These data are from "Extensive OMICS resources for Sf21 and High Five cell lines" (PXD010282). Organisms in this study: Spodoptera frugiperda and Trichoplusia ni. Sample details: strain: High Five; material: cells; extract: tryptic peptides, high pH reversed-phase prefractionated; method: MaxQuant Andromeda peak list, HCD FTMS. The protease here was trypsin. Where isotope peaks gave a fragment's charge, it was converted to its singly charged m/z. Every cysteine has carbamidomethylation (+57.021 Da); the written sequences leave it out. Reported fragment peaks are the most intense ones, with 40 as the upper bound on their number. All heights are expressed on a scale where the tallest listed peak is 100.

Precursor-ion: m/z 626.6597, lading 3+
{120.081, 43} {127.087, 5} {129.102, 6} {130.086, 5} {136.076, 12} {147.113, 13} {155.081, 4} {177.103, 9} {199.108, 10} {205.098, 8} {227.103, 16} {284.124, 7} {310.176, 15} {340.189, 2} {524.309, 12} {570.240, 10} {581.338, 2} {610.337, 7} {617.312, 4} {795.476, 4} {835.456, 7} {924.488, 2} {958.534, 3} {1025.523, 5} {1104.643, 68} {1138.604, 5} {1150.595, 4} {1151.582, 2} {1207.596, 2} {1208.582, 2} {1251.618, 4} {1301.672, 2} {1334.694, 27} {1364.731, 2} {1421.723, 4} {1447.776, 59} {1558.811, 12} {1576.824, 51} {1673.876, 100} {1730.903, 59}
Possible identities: {"FGPEIDDLRPVDTLYK": "99%"}
Molecular formula: C86H132N20O27 | Calculated mass: 1876.9571 Da | Explained intensity: 92% | Bond coverage: 11 of 15 | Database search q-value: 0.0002 | Protein match: Methyltransferase NSUN6 isoform X1 (LOC113498851, A0A7E5W2R4) | Protein's organism: Trichoplusia ni | Residues whose order the peaks leave open: L8-R9, P10-D12, T13-L14
Peaks accounted for: 120.081 [imm F], 127.087 [internal GP-CO], 129.102 [y1-H2O], 130.086 [y1-NH3], 136.076 [imm Y], 147.113 [y1], 155.081 [internal GP], 177.103 [a2], 199.108 [internal PE-CO], 205.098 [b2], 227.103 [internal PE], 284.124 [internal GPE], 310.176 [y2], 340.189 [internal PEI], 524.309 [y4], 570.240 [internal PEIDD], 610.337 [y10^2], 835.456 [y7], 1104.643 [y9], 1334.694 [y11], 1447.776 [y12], 1558.811 [y13-H2O], 1576.824 [y13], 1673.876 [y14], 1730.903 [y15]